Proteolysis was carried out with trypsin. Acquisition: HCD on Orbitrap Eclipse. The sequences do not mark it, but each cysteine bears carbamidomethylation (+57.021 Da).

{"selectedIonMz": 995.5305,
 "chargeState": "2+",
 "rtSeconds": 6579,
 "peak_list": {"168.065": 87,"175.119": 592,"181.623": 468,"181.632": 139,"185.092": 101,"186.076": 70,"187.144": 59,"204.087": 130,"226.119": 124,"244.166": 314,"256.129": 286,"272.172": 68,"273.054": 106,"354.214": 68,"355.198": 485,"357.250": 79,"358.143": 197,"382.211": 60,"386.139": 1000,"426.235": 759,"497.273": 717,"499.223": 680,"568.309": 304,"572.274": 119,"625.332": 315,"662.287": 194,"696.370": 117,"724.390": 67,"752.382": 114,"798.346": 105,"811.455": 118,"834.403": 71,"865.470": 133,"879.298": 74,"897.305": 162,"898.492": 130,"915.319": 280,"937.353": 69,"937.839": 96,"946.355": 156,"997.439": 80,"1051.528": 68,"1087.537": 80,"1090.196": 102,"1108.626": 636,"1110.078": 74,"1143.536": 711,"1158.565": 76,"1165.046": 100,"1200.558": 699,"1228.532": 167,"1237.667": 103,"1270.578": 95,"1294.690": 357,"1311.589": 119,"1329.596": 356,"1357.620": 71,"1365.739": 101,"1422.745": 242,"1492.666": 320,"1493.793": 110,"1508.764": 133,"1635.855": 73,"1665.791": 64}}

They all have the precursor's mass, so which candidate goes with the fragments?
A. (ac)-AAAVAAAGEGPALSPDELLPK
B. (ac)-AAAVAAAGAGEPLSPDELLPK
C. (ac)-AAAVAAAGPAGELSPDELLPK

The peptide is (ac)-AAAVAAAGAGEPLSPDELLPK (B).

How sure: 99%
Fragment matches: 185.092 b2 | 244.166 y2 | 256.129 b3 | 355.198 b4 | 357.250 y3 | 426.235 b5 | 497.273 b6 | 568.309 b7 | 625.332 b8 | 696.370 b9 | 811.455 y7 | 898.492 y8 | 1108.626 y10 | 1237.667 y11 | 1294.690 y12 | 1365.739 y13 | 1422.745 y14 | 1493.793 y15 | 1635.855 y17